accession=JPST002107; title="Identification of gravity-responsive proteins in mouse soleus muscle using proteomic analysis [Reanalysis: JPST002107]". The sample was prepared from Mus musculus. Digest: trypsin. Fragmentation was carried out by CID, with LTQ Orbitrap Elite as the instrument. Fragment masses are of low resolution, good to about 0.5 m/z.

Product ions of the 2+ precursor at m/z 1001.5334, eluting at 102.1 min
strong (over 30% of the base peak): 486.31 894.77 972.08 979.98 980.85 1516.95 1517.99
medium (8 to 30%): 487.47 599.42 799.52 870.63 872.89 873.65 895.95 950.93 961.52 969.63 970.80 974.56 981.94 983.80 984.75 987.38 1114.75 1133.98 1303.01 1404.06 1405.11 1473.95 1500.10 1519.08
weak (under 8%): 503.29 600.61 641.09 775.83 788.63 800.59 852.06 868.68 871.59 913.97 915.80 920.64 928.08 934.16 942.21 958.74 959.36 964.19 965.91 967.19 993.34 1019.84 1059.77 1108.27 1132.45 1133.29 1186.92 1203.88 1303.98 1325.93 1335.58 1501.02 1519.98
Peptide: (+43.01)-ITPFEEKMIAEAIPELK
Est. probability: 55%
Alternatives: ITPFEEK(+43.01)MIAEAIPELK (prob. 20%); none of these (prob. 25%)
These differ only in where the modification sits.
Peaks accounted for (first sequence): y4 486.31, y4 isotope 487.47, y5 599.42, y5 isotope 600.61, y7 799.52, y7 isotope 800.59, y8 or b7-H2O 870.63, y9 983.80, y9 isotope 984.75, y10 1114.75, b10 1203.88, b13 1516.95, b13 isotope 1517.99